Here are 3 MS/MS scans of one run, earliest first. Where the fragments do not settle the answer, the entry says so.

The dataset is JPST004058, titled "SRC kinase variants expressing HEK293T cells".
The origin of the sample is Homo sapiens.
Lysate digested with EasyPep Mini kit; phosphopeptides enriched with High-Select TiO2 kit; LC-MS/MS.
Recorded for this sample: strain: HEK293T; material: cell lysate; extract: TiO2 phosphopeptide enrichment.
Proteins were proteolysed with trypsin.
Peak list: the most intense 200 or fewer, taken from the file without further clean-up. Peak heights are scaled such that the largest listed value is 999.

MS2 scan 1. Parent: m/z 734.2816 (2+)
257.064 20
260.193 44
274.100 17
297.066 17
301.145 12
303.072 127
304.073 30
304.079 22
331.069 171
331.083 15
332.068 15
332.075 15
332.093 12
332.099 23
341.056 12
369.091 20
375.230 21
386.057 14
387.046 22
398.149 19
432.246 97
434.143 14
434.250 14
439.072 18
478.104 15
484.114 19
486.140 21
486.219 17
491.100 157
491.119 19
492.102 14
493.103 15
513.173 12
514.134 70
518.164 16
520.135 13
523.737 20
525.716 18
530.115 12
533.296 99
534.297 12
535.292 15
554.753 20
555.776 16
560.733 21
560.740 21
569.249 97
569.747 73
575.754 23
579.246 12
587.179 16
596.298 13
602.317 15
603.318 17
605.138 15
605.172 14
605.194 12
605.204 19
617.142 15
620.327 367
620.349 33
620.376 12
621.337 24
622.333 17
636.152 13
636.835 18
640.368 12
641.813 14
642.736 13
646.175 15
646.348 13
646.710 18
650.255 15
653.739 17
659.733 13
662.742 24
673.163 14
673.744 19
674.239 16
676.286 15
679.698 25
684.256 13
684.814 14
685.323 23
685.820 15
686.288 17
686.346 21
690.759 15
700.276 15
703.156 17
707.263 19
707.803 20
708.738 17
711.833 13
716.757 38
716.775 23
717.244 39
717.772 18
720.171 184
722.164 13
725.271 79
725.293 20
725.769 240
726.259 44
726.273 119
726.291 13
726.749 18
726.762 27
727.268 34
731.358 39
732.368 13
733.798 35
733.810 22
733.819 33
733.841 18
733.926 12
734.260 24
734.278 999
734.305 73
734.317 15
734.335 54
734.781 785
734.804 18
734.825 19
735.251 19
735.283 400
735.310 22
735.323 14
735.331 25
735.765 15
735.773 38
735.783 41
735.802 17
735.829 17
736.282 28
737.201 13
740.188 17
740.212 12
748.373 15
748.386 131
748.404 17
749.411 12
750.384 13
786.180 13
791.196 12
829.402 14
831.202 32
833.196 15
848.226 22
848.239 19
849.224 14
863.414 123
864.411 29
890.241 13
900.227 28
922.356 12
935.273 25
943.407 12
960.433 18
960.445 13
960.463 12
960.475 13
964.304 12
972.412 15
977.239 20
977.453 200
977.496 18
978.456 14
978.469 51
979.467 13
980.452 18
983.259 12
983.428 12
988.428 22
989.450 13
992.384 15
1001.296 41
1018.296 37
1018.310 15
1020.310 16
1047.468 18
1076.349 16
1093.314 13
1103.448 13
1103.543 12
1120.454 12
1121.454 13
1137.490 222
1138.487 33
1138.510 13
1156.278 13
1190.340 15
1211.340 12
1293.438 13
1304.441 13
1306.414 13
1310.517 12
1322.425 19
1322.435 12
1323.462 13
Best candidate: SY[+79.9663]C[+57.0215]NDQSTGDIK
Estimated confidence: almost certain, 99%
Also possible: none
Mods: phosphorylation on Y2 and carbamidomethylation on C3; Monoisotopic mass: 1466.5385 Da; Mass error: +6.9 ppm
Identified fragments:
- 734.278: precursor++
- 620.327: y6+
- 725.769: precursor-NH3++
- 1137.490: y10+
- 977.453: y9+
- 720.171: b5+
- 331.069: b2+
- 491.100: b3+
- 748.386: y7+
- 303.072: a2+
- 863.414: y8+
- 726.273: precursor-NH3++ M+1
- 533.296: y5+
- 569.249: y10++
- 432.246: y4+
- 725.271: precursor-H2O++
- 569.747: y10++ M+1
- 260.193: y2+
- 731.358: y7-NH3+
- 1018.296: b8-H2O+
- 1138.487: y10+ M+1
- 831.202: b6-NH3+
- 304.073: a2+ M+1
- 864.411: y8+ M+1
- 935.273: b7+
- 848.226: b6+
- 375.230: y3+
- 560.733: y10-NH3++
- 960.433: y9-NH3+
- 703.156: b5-NH3+
- 518.164: internal C[+57.0215]NDQ
- 605.138: b4+
- 602.317: y6-H2O+
- 690.759: y11++
- 1190.340: b10-H2O+
- 332.075: b2+ M+1
- 978.456: y9+ M+1
- 492.102: b3+ M+1
- 849.224: b6+ M+1
- 732.368: y7-NH3+ M+1
- 1093.314: b9+
- 979.467: y9+ M+2
- 1121.454: y10-NH3+ M+1
- 1304.441: b11-NH3+
- 534.297: y5+ M+1
- 1120.454: y10-NH3+

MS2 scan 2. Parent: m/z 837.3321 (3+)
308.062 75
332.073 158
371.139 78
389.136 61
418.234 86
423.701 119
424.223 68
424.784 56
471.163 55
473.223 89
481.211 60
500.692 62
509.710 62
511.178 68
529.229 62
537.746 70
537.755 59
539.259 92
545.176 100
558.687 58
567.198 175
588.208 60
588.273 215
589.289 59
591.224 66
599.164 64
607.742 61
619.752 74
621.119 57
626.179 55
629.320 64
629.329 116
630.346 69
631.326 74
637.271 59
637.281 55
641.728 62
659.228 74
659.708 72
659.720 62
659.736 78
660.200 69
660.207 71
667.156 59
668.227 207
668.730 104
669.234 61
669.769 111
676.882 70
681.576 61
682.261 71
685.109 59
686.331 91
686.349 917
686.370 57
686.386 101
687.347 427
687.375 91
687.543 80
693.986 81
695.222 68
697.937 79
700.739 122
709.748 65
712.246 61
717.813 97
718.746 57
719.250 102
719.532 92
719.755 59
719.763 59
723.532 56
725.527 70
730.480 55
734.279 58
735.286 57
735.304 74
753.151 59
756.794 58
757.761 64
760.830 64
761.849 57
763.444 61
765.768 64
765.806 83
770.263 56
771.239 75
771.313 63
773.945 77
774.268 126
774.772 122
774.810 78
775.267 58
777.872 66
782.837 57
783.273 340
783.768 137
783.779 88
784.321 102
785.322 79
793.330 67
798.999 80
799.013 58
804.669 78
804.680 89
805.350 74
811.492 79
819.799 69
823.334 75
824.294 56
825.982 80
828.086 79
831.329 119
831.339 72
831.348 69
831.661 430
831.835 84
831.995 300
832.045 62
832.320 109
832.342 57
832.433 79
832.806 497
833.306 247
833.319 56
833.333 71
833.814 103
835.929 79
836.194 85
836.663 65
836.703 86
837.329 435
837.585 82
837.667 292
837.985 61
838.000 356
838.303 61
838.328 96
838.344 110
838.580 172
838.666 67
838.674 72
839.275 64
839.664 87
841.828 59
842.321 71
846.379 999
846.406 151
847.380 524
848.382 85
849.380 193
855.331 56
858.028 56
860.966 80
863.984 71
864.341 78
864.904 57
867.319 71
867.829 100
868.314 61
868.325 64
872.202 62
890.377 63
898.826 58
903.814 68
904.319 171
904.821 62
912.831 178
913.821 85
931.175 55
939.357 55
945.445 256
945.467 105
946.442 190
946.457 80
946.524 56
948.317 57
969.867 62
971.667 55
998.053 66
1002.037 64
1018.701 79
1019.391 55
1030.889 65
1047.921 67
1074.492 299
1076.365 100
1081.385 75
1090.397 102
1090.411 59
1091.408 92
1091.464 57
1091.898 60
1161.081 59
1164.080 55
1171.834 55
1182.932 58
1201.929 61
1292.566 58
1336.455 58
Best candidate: HT[+79.9663]PNTSDNEGSDTEVC[+57.0215]GPNSPSK
Estimated confidence: about even, 40%
Also possible: HTPNTS[+79.9663]DNEGSDTEVC[+57.0215]GPNSPSK (less likely, 35%); HTPNT[+79.9663]SDNEGSDTEVC[+57.0215]GPNSPSK (less likely, 20%)
The doubt is over which residue is modified.
Identified fragments for the first candidate:
- 846.379: y8+
- 686.349: y7+
- 847.380: y8+ M+1
- 832.806: b15++
- 837.329: precursor+++
- 831.661: precursor-NH3+++
- 687.347: y7+ M+1
- 838.000: precursor+++ M+2
- 783.273: b14++
- 831.995: precursor-NH3+++ M+1
- 1074.492: y10+
- 837.667: precursor+++ M+1
- 945.445: y9+
- 833.306: b15++ M+1
- 588.273: y11++
- 668.227: b12++
- 946.442: y9+ M+1
- 912.831: b16++
- 567.198: b10++
- 904.319: b16-NH3++
- 774.268: b14-H2O++
- 774.772: b14-H2O++ M+1
- 831.329: precursor-H2O+++
- 629.329: y6+
- 669.769: b13-H3PO4++
- 668.730: b12++ M+1
- 833.814: b15++ M+2
- 1090.397: b20++
- 1076.365: b9+
- 717.813: y14++
- 838.328: precursor+++ M+3
- 473.223: y9++
- 783.779: b14++ M+1
- 418.234: y4+
- 848.382: y8+ M+2
- 659.736: b12-H2O++ M+1
- 804.669: precursor-H3PO4+++
- 1081.385: b20-H2O++
- 659.228: b12-H2O++
- 735.304: b7-H3PO4+
- 537.746: y10++
- 903.814: b16-H2O++
- 1047.921: y20++
- 709.748: b13-H2O++
- 659.720: b12-NH3++
- 904.821: b16-NH3++ M+1
- 529.229: y10-NH3++
- 669.234: b12++ M+2
- 637.271: y12-NH3++
- 558.687: b10-NH3++
- 734.279: b14-H3PO4++
- 775.267: b14-H2O++ M+2
- 718.746: b13++
- 824.294: b15-NH3++

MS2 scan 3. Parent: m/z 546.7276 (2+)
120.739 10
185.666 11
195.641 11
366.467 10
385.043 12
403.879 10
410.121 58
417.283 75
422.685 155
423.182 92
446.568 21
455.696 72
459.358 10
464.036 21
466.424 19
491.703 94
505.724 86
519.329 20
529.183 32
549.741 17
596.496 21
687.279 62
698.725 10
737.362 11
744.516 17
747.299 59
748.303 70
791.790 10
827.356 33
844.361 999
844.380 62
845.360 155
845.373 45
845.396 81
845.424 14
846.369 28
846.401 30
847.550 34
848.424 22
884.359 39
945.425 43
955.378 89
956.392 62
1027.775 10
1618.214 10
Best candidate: M[+15.9949]TPSY[+79.9663]EIR
Estimated confidence: about even, 60%
Also possible: none
Identified fragments:
- 844.361: y6+
- 422.685: y6++
- 845.360: y6+ M+1
- 747.299: y5+
- 945.425: y7+